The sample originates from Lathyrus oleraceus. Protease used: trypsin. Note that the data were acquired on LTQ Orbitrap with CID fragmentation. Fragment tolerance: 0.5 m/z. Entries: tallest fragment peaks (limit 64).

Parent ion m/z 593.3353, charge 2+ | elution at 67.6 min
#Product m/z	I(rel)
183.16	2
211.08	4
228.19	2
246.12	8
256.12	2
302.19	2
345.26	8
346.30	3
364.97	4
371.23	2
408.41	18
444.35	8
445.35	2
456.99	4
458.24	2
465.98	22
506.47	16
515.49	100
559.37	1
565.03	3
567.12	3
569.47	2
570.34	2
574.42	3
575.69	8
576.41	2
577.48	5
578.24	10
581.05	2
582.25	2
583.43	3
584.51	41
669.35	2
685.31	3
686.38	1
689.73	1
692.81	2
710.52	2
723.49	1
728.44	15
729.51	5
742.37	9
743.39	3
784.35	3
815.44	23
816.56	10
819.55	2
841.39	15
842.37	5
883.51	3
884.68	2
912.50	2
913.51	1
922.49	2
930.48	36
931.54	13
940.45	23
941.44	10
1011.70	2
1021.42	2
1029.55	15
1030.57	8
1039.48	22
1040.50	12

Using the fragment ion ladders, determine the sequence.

A neutral mass of 1184.656 Da follows from the precursor at m/z 593.3353 with charge 2+.

Series: y; read from: C-terminus; start: water plus a proton (19.018):
y2 246.12: +227.10 = a gap, perhaps A + R, or K/Q + V, or L/I + N
y3 345.26: +99.14 = V
y4 444.35: +99.09 = V
y6 728.44: +284.09 = a gap, perhaps F + H, or H + M(+15.99), or K/Q + R
y7 815.44: +87.00 = S
y8 930.48: +115.04 = D
y9 1029.55: +99.07 = V
Going from the last y ion to the whole peptide (MH+): 156.11 = a gap, perhaps R, or G + V

b ladder, starting at 1.007 for a proton, read from the N-terminus:
b 256.12: +255.11 = a gap, perhaps R + V
b 742.37: +486.25 = a gap that this step does not resolve
b 841.39: +99.02 = V
b 940.45: +99.06 = V
b 1039.48: +99.03 = V
The last b ion falls 128.17 short of MH+ minus water, which corresponds to K/Q

These singly charged ions give only part of the sequence: <156.11>VDS<284.09>VVV(K/Q).

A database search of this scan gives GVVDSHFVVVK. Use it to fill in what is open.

The gap of 156.11 is GV, calculated 156.090.
The gap of 284.09 is HF, calculated 284.127.
Its calculated mass is 1184.655 Da, and the precursor gives 1184.656.

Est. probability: 99%
Peak annotations: y2 at 246.12 | b3 at 256.12 | y3 at 345.26 | y7²⁺ at 408.41 | y4 at 444.35 | y4+i at 445.35 | y8²⁺ at 465.98 | y9-H2O²⁺ at 506.47 | y9²⁺ at 515.49 | y10²⁺ at 565.03 | y5-NH3 at 574.42 | b6-NH3 at 578.24 | prec-H2O²⁺ at 584.51 | y6 at 728.44 | y6+i at 729.51 | b7 at 742.37 | b7+i at 743.39 | y7 at 815.44 | y7+i at 816.56 | b8 at 841.39 | b8+i at 842.37 | b9-H2O at 922.49 | y8 at 930.48 | y8+i at 931.54 | b9 at 940.45 | b9+i at 941.44 | b10-H2O at 1021.42 | y9 at 1029.55 | y9+i at 1030.57 | b10 at 1039.48 | b10+i at 1040.50